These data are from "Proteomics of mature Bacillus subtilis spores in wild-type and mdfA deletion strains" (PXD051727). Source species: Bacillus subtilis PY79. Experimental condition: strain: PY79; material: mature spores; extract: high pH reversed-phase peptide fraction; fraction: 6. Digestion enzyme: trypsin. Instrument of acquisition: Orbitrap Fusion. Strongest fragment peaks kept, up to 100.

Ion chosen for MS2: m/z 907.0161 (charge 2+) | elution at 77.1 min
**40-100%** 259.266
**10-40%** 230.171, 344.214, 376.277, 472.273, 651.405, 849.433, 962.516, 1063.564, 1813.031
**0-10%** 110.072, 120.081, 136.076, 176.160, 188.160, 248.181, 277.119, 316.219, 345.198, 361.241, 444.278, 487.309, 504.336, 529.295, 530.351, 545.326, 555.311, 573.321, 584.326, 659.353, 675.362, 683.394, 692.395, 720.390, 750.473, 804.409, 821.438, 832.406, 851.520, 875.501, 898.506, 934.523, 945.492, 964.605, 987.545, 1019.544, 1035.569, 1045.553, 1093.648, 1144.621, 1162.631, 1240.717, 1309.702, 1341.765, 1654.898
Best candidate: (+229.16)-NQTFELTVFQK(+229.16) (confidence 99%)
Modified residues: a TMT 6/10/11-plex tag on the N-terminus and a TMT 6/10/11-plex tag on K11
Monoisotopic mass: 1812.0187 Da
Precursor error: -0.6 ppm
Bond coverage: 10 of 10
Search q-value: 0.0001
Stretches of unproven order: none
Assignments:
- y1, 376.277
- y2, 504.336
- y3, 651.405
- y4, 750.473
- y5, 851.520
- y6, 964.605
- y7, 1093.648
- y8, 1240.717
- y9, 1341.765
- b1, 344.214
- b2, 472.273
- b3, 573.321
- b4, 720.390
- b5, 849.433
- b6, 962.516
- b7, 1063.564
- b8, 1162.631
- b9, 1309.702
- y2-17, 487.309
- b3-18, 555.311
- b5-17, 832.406
- b6-17, 945.492
- b7-18, 1045.553
- b8-18, 1144.621
- a1, 316.219
- a2, 444.278
- a3, 545.326
- a4, 692.395
- a5, 821.438
- a6, 934.523
- a7, 1035.569
- p-17^2, 898.506
- p, 1813.031
- internal FE, 277.119
- imm F, 120.081
- tag ion, 230.171